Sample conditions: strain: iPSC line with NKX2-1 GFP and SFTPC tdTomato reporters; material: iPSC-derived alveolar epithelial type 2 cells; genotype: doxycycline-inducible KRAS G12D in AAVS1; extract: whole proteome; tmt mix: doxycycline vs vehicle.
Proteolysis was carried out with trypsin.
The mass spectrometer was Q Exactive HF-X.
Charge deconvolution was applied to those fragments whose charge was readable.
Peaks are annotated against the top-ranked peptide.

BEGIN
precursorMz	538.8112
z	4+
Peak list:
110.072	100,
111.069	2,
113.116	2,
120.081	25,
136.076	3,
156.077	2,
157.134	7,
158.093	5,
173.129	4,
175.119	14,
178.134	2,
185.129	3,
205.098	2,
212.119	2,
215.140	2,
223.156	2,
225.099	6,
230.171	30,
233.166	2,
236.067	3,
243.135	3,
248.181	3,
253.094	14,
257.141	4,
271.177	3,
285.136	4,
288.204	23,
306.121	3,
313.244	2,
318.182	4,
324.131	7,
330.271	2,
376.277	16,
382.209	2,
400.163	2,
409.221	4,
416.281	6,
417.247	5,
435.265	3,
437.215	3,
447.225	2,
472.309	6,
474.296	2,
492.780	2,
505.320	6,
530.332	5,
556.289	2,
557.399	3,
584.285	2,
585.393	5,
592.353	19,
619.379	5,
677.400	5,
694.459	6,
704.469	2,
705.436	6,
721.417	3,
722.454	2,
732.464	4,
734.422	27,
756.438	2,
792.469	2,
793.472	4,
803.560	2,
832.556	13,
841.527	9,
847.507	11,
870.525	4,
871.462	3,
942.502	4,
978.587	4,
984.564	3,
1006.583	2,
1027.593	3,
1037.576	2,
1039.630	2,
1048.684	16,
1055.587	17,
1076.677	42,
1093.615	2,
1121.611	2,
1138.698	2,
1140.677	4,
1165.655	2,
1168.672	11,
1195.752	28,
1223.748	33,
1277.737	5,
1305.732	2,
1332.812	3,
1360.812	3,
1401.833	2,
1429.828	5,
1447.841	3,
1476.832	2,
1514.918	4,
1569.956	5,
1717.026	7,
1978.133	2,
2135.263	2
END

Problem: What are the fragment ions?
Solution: y1 +R (175.119) | y2 +I (288.204) | y3 +E (417.247) | y4 +I (530.332) | y5 +F (677.400) | y6 +G (734.422) | y7 +L (847.507) | y8 +H (984.564) | y15^4+ (492.780) | b2 +LA (185.129) | b4 +DH (437.215) | b5 +F (584.285) | b8 +GGK[+229.1629] (1055.587) | b9 +L (1168.672) | b10 +H (1305.732) | b16 (1978.133) | y1-NH3 (158.093) | y2-NH3 (271.177) | b8-H2O (1037.576) | a2 (157.134) | a4 (409.221) | a5 (556.289) | a8 (1027.593) | a9 (1140.677) | a10 (1277.737) | LGF internal (318.182) | ADH internal (324.131) | DHF internal (400.163) | GFIE internal (447.225) | GGK[+229.1629] internal (472.309) | GGK[+229.1629]L internal (585.393) | FGGK[+229.1629] internal (619.379) | immonium H (110.072) | immonium F (120.081) | intact tag (230.171)

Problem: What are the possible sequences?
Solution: LADHFGGK[+229.1629]LHLGFIEIR [99%]